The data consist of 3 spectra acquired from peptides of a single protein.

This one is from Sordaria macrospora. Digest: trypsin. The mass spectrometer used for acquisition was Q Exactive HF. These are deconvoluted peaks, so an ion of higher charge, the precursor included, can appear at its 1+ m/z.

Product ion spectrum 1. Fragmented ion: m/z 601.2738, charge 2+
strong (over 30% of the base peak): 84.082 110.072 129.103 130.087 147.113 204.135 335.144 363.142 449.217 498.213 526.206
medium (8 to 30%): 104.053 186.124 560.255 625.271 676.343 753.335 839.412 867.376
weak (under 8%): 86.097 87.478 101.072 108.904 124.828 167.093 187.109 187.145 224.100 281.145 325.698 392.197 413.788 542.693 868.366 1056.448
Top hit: [-17.0265]-QGGHYVQGGMGK
Estimated confidence: confident, 99%
Matched peaks: 84.08 [imm. K-17] | 101.07 [imm. Q] | 104.05 [imm. M] | 110.07 [imm. H] | 129.10 [y(1)-18] | 130.09 [y(1)-17] | 147.11 [y(1)] | 186.12 [y(2)-18] | 187.11 [y(2)-17] | 204.14 [y(2)] | 363.14 [b(4)] | 392.20 [y(4)] | 449.22 [y(5)] | 498.21 [a(5)] | 526.21 [b(5)] | 560.26 [y(6)-17] | 625.27 [b(6)] | 676.34 [y(7)] | 753.34 [b(7)] | 839.41 [y(8)] | 867.38 [b(9)]

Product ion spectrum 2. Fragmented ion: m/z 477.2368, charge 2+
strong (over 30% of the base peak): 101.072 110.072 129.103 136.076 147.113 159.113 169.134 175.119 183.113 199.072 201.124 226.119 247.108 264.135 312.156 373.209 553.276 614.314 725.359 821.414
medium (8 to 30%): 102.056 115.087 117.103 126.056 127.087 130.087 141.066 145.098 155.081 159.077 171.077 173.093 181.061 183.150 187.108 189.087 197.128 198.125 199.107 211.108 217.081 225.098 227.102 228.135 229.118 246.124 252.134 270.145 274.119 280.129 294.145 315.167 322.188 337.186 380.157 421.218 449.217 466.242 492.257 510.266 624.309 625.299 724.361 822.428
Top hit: EVTASGSFR
Estimated confidence: confident, 99%
Matched peaks: 102.06 [a(1)] | 175.12 [y(1)] | 201.12 [a(2)] | 211.11 [b(2)-18] | 229.12 [b(2)] | 312.16 [b(3)-18] | 322.19 [y(2)] | 449.22 [y(4)-17] | 466.24 [y(4)] | 553.28 [y(5)] | 624.31 [y(6)] | 725.36 [y(7)]

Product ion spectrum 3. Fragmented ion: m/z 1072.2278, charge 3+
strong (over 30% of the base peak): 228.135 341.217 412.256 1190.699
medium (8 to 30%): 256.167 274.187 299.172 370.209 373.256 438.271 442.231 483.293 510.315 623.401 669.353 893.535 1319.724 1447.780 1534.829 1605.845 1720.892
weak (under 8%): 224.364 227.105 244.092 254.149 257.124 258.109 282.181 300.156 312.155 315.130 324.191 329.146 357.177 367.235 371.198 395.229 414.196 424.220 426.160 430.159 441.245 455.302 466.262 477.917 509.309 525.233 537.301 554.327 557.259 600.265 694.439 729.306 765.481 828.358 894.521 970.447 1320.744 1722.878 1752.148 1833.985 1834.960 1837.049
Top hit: NIIAAADLGEGADAVIDASGAEPSIQAALHVVR
Estimated confidence: confident, 99%
Matched peaks: 227.11 [int. EP] | 228.14 [b(2)] | 244.09 [int. GEG] | 256.17 [int. IAA] | 258.11 [int. AAD] | 274.19 [y(2)] | 300.16 [int. ADL] | 315.13 [int. GEGA] | 324.19 [b(3)-17] | 329.15 [int. AAAD] | 341.22 [b(3)] | 357.18 [int. ADLG] | 373.26 [y(3)] | 395.23 [b(4)-17] | 412.26 [b(4)] | 466.26 [b(5)-17] | 483.29 [b(5)] | 510.32 [y(4)] | 537.30 [b(6)-17] | 554.33 [b(6)] | 623.40 [y(5)] | 669.35 [b(7)] | 694.44 [y(6)] | 765.48 [y(7)] | 893.54 [y(8)] | 1190.70 [y(11)] | 1319.72 [y(12)] | 1447.78 [y(14)] | 1534.83 [y(15)] | 1605.85 [y(16)] | 1720.89 [y(17)] | 1833.99 [y(18)]

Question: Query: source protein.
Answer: L-arabinitol 4-dehydrogenase (SMACR_01577, A0A8S9A1I1).

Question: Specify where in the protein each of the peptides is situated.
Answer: NIIAAADLGEGADAVIDASGAEPSIQAALHVVR (235-267), QGGHYVQGGMGK (268-279), EVTASGSFR (293-301).

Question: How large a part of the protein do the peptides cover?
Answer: Residue count: 54 covered of 383 total (14%).